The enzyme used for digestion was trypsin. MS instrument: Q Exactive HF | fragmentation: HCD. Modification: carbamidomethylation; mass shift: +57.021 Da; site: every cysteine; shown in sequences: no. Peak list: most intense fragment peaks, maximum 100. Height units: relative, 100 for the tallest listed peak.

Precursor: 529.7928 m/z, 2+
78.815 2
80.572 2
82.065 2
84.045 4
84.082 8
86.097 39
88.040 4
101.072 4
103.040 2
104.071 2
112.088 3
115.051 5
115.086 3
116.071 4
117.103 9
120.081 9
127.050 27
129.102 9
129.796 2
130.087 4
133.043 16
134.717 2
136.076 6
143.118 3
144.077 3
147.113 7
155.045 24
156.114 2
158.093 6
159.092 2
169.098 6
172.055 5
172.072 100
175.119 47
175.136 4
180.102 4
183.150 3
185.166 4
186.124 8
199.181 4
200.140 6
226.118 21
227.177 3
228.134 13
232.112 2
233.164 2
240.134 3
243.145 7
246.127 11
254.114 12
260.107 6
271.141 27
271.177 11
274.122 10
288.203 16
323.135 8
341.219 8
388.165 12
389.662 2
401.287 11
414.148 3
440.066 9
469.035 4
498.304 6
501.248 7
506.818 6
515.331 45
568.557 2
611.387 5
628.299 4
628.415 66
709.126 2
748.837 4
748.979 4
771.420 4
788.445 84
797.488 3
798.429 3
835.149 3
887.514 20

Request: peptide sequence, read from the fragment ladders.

The uncharged mass of the precursor at m/z 529.7928 (2+) is 1057.571 Da.

We read the y series from the C-terminus, starting from water plus a proton (19.018):
y1 175.119: +156.101 = R
y2 288.203: +113.084 = L/I
y3 401.287: +113.084 = L/I
y4 515.331: +114.044 = N
y5 628.415: +113.084 = L/I
y6 788.445: +160.030 = C(+57.02)
y7 887.514: +99.069 = V
MH+ minus the last y ion: 171.06 = a gap that could be G + N

We read the b series from the N-terminus, starting from a proton (1.007):
b2 172.072: +171.065 = a gap that could be G + N
b3 271.141: +99.069 = V

Reading, N- to C-terminus: [171.065 Da]VCLNLLR (unresolved stretches are given as masses). L is written for L/I.

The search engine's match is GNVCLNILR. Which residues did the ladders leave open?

171.065 Da is GN, whose residues add up to 171.064.
Its calculated mass is 1057.570 Da, and the precursor gives 1057.571.

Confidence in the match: high, 99%
Assignments: 86.10 immonium L/I; 112.09 immonium R-17; 133.04 immonium C(cam); 144.08 a2; 155.05 b2-17; 158.09 y1-17; 172.07 b2; 175.12 y1; 199.18 int(IL-28); 200.14 int(LN-28); 227.18 int(IL); 228.13 int(LN); 232.11 int(VC-28); 243.15 a3; 246.13 int(CL-28); 254.11 b3-17; 260.11 int(VC); 271.14 b3; 271.18 y2-17; 274.12 int(CL); 288.20 y2; 341.22 int(LNI); 388.17 int(CLN); 401.29 y3; 414.15 b4-17; 498.30 y4-17; 501.25 int(CLNI); 515.33 y4; 611.39 y5-17; 628.42 y5; 771.42 y6-17; 788.45 y6; 887.51 y7